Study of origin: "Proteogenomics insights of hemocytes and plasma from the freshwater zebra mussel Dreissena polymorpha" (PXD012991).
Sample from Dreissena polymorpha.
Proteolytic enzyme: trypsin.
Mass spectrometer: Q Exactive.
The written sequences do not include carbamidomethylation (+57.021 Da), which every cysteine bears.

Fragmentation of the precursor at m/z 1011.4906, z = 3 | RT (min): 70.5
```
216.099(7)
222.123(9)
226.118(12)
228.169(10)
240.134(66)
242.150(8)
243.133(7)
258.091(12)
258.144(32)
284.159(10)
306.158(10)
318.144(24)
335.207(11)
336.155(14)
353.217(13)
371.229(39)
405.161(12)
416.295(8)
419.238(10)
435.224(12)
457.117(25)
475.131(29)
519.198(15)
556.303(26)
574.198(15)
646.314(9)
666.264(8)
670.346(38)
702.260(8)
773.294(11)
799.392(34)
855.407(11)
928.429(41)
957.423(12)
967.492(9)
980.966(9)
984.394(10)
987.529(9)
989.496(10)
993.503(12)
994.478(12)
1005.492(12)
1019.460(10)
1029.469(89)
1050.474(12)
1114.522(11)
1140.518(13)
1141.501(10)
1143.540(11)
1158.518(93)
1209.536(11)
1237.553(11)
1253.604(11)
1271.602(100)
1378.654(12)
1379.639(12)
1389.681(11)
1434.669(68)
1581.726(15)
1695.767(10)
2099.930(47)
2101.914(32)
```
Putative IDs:
* EKLSTFVKPCFNFYLETEENHLMR - 99%
Modifications: only the fixed ones | Molecular formula: C137H206N34O40S2 | Monoisotopic mass: 3031.4572 Da | Share of listed intensity explained: 73% | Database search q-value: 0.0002 | From protein: SAM-dependent MTase RsmB/NOP-type domain-containing protein (DPMN_169396, A0A9D4IC68) | Organism: Dreissena polymorpha | Stretches of unproven order: E1-K2, S4-V7, P9-F11, M23-R24
Peak assignments:
- y2, 306.16
- y3, 419.24
- y4, 556.30
- y5, 670.35
- y6, 799.39
- y7, 928.43
- y8, 1029.47
- y9, 1158.52
- y10, 1271.60
- y11, 1434.67
- y12, 1581.73
- y13, 1695.77
- y16, 2099.93
- y16(2+), 1050.47
- y17(2+), 1114.52
- b2, 258.14
- b3, 371.23
- y9-18, 1140.52
- y9-17, 1141.50
- y10-18, 1253.60
- y22-17(2+), 1379.64
- b2-18, 240.13
- b3-18, 353.22
- b16-18(2+), 993.50
- p-18(3+), 1005.49
- internal VK, 228.17
- internal LE, 243.13
- internal PC, 258.09
- internal STF-18, 318.14
- internal STF, 336.16
- internal PCF, 405.16
- internal STFV, 435.22
- internal PCFN, 519.20